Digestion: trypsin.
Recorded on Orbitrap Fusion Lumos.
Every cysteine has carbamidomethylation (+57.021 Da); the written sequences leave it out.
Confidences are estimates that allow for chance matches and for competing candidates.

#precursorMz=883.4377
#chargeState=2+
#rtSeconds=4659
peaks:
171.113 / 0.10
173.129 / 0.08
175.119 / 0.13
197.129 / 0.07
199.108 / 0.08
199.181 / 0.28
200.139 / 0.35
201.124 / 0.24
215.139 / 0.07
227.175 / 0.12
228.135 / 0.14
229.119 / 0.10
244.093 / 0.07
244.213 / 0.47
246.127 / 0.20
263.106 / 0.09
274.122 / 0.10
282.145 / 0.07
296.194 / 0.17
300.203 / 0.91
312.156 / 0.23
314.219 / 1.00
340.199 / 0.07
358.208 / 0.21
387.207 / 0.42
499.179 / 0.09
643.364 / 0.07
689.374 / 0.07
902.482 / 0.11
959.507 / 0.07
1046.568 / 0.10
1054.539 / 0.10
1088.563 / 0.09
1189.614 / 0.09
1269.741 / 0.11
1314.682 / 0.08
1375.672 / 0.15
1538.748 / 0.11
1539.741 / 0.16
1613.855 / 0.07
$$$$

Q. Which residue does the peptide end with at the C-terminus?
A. R (arginine).

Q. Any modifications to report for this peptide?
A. None to report.

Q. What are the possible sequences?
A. NIYGETWNVNTWIR
Match probability: 99%
Competing matches: none close

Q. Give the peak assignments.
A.
m/z 175.119: y1+
m/z 200.139: a2+
m/z 228.135: b2+
m/z 689.374: y5+
m/z 902.482: y7+
m/z 1088.563: y8+
m/z 1189.614: y9+
m/z 1375.672: y11+
m/z 1538.748: y12+
m/z 1539.741: y12+ isotope

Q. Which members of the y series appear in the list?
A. y1, y5, y7, y8, y9, y11 and y12.

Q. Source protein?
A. Coronin (EHI_122800, C4M5M6), residues 24 to 37.

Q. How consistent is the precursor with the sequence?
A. The m/z should be 883.4365 in theory, so the error is +1.4 ppm.

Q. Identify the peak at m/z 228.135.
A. m/z 228.135 is assigned as b2+, that is, the first 2 residues (NI), charge 1+.